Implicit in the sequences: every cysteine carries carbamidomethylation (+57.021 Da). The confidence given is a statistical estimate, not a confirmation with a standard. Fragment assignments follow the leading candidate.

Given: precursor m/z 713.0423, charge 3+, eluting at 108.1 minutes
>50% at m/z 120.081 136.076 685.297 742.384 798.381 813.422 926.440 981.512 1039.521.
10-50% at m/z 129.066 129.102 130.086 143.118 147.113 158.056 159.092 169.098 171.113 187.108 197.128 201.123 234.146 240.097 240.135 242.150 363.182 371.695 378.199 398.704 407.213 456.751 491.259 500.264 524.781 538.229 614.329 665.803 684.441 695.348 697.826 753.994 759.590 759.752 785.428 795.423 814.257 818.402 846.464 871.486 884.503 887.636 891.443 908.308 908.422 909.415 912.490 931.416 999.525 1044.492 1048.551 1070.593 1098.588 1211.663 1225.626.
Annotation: y1 = 147.11 | y2 = 234.15 | y4 = 378.20 | y5 = 538.23 | y6 = 685.30 | y7 = 798.38 | y8 = 926.44 | y9 = 1039.52 | y11 = 1225.63 | b6 = 614.33 | b7 = 742.38 | b7^2 = 371.70 | b8 = 813.42 | b8^2 = 407.21 | b9 = 912.49 | b9^2 = 456.75 | b10 = 999.53 | b10^2 = 500.26 | b11 = 1098.59 | y1-18 = 129.10 | y1-17 = 130.09 | y8-18 = 908.42 | y8-17 = 909.42 | b7-17^2 = 363.18 | b8-17^2 = 398.70 | b10-18 = 981.51 | b10-18^2 = 491.26 | a8 = 785.43 | a11 = 1070.59 | AV-28 internal = 143.12 | VS-18 internal = 169.10 | AV internal = 171.11 | VS internal = 187.11 | LQ internal = 242.15 | imm. F = 120.08
Leading candidate: SARDLAQAVSVLQIFCGSSK
Reliability: 0.99
Explained intensity: 72%
Bonds covered: 13 of 19
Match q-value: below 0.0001
From protein: Coatomer subunit gamma (LOC113493971, A0A7E5VHV3)
Organism: Trichoplusia ni
Order not fixed by the main ion series: S1-A6, G17-S18

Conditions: In terms of species, the sample is from Trichoplusia ni. Conditions of this sample: strain: High Five cells; material: purified recombinant human UBR4/KCMF1/CALM1 complex with copurified insect proteins; extract: HisTrap affinity and size-exclusion purification. The peptides come from proteins digested with trypsin. How were the spectra acquired? On Orbitrap Exploris 480, using HCD.